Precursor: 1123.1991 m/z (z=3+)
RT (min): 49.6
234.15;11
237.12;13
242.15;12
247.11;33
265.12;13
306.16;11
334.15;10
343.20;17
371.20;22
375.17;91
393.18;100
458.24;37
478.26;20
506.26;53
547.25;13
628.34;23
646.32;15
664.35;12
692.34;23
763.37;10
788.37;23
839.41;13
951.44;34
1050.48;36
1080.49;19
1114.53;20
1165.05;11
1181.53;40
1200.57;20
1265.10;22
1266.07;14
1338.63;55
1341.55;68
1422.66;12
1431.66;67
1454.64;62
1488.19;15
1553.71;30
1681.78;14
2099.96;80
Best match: YTQIWFEATKPGTYQVLC[+57.0215]TEYC[+57.0215]GLSHSK
Confidence: confident, 99%
Lower-ranked matches: none close
Mods: carbamidomethylation on C18 and carbamidomethylation on C22
Chemical formula: C152H223N37O46S2
Calculated mass: 3366.5689 Da
Error: +1.9 ppm
Share of listed intensity explained: 97%
Cleavages seen: 21 of 27
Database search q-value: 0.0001
Taxon: Myxococcus xanthus
Neutral mass: 3366.575 Da
Fragment ions: 234.15: y2, 371.20: y3, 458.24: y4, 628.34: y6, 788.37: y7, 951.44: y8, 1080.49: y9, 1181.53: y10, 1341.55: y11, 1454.64: y12, 1553.71: y13, 1681.78: y14, 2099.96: y18, 1050.48: y18²⁺, 1114.53: y19²⁺, 1165.05: y20²⁺, 1200.57: y21²⁺, 1265.10: y22²⁺, 1338.63: y23²⁺, 1431.66: y24²⁺, 1488.19: y25²⁺, 265.12: b2, 393.18: b3, 506.26: b4, 692.34: b5, 839.41: b6, 306.16: y6-NH3²⁺, 1422.66: y24-H2O²⁺, 247.11: b2-H2O, 375.17: b3-H2O, 237.12: a2, 478.26: a4, 664.35: a5, 242.15: int(QI), 334.15: int(WF), 343.20: int(TQI), 646.32: int(PGTYQV)

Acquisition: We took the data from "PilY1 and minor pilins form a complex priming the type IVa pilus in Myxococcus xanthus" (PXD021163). The sample derives from Myxococcus xanthus DK 1622. Sample details: strain: DK1622 derivative. Cleaved with trypsin. MS/MS acquired on Q Exactive.